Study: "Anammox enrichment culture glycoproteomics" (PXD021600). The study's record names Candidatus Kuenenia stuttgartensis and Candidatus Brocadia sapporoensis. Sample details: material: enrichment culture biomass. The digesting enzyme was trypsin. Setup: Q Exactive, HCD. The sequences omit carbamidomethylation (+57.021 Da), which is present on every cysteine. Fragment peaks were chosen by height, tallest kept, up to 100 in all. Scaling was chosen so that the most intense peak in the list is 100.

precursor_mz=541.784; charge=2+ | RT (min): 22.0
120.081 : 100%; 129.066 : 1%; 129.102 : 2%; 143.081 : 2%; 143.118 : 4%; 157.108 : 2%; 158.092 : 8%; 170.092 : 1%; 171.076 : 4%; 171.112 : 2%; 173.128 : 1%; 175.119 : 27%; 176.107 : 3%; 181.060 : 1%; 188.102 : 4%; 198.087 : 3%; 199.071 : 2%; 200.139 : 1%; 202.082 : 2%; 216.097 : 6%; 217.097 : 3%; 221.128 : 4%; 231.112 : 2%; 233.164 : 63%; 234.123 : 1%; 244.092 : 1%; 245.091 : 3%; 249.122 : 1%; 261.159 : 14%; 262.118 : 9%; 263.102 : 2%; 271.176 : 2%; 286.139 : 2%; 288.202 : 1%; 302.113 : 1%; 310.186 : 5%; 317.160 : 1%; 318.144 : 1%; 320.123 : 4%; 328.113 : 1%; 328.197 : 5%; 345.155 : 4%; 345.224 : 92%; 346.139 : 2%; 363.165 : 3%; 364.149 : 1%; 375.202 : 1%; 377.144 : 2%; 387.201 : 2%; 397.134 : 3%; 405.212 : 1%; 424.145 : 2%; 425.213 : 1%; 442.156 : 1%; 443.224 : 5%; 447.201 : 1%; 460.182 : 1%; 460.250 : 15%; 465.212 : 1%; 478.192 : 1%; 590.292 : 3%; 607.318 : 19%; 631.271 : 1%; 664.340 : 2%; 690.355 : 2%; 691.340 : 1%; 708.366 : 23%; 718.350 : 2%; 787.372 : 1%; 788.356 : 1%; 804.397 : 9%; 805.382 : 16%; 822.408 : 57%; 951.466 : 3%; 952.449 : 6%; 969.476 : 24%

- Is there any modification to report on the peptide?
  No, none to report.

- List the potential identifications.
  IFNTFDGLR
Conf.: near certain

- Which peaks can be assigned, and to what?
  120.081 imm(F) | 143.118 internal-GL-CO | 157.108 y(1)-H2O | 158.092 y(1)-NH3 | 171.112 internal-GL | 175.119 y(1) | 188.102 internal-NT-CO | 198.087 internal-NT-H2O | 216.097 internal-NT | 221.128 internal-TF-CO | 231.112 internal-TF-H2O | 233.164 a(2) | 234.123 internal-FN-CO | 249.122 internal-TF | 261.159 b(2) | 262.118 internal-FN | 263.102 internal-FD | 271.176 y(2)-NH3 | 286.139 internal-DGL | 288.202 y(2) | 320.123 internal-FDG | 328.197 y(3)-NH3 | 345.155 internal-FNT-H2O | 345.224 y(3) | 346.139 internal-TFD-H2O | 363.165 internal-FNT | 364.149 internal-TFD | 375.202 b(3) | 443.224 y(4)-NH3 | 460.250 y(4) | 478.192 internal-NTFD | 590.292 y(5)-NH3 | 607.318 y(5) | 690.355 y(6)-H2O | 691.340 y(6)-NH3 | 708.366 y(6) | 804.397 y(7)-H2O | 805.382 y(7)-NH3 | 822.408 y(7) | 951.466 y(8)-H2O | 952.449 y(8)-NH3 | 969.476 y(8)

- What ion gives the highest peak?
  You are looking at imm(F) at m/z 120.081, which corresponds to the immonium ion of phenylalanine.

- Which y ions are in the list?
  y1, y2, y3, y4, y5, y6, y7 and y8.

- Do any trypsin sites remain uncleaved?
  Zero missed sites.